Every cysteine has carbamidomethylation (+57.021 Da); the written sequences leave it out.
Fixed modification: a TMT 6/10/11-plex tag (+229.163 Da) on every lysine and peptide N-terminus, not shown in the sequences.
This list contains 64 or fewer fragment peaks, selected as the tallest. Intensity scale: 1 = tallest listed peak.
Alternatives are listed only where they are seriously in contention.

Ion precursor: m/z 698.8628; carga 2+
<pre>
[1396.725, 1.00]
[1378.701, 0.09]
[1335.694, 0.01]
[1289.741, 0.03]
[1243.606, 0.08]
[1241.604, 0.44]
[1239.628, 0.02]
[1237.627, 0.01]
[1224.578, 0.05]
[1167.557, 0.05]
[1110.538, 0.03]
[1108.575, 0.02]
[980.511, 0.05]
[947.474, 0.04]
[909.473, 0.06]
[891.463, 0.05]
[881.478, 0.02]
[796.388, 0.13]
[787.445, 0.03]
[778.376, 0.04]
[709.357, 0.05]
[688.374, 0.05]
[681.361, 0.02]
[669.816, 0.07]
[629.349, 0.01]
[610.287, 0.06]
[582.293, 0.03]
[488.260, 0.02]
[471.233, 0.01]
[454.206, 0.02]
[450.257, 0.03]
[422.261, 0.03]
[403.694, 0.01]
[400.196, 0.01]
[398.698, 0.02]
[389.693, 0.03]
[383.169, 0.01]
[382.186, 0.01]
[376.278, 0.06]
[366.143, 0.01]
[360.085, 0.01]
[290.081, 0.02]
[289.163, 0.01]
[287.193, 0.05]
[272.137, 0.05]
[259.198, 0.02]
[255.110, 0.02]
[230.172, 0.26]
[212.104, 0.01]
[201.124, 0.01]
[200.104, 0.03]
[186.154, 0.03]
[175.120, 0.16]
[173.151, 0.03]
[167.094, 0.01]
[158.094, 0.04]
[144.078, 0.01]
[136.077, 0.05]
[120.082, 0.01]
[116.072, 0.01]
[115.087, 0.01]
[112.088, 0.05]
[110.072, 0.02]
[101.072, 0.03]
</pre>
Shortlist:
* GYCVSIAQNR | high
Elemental formula: C56[13C]4H98N17[15N]O18S
Calculated mass: 1395.7132 Da
Precursor mass error: -1.5 ppm
Explained intensity: 66%
Cleavages seen: 9 of 9
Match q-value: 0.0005
Protein match: N5-carboxyaminoimidazole ribonucleotide synthase (purK, Q0KE51)
Location: 124-133
Neutral mass: 1395.711 Da
Residues the ladder does not order: none
Annotation:
101.07	immonium Q
112.09	immonium R-NH3
136.08	immonium Y
158.09	y1-NH3
175.12	y1
230.17	whole tag
259.20	a1
272.14	y2-NH3
287.19	b1
289.16	y2
400.20	y3-NH3
422.26	a2
450.26	b2
471.23	y4-NH3
488.26	y4
582.29	a3
610.29	b3
681.36	a4
688.37	y6
709.36	b4
778.38	b5-H2O
787.45	y7
796.39	b5
881.48	a6
891.46	b6-H2O
909.47	b6
947.47	y8
980.51	b7
1108.58	b8
1110.54	y9
1396.73	parent

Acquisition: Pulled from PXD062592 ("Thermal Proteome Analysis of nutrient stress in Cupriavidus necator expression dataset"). The sample was sourced from Cupriavidus necator H16. Sample conditions: strain: H16; material: cells. The peptides come from proteins digested with trypsin. The mass spectrometer was Q Exactive. Fragments with a clear isotope pattern were recalculated as singly charged ions.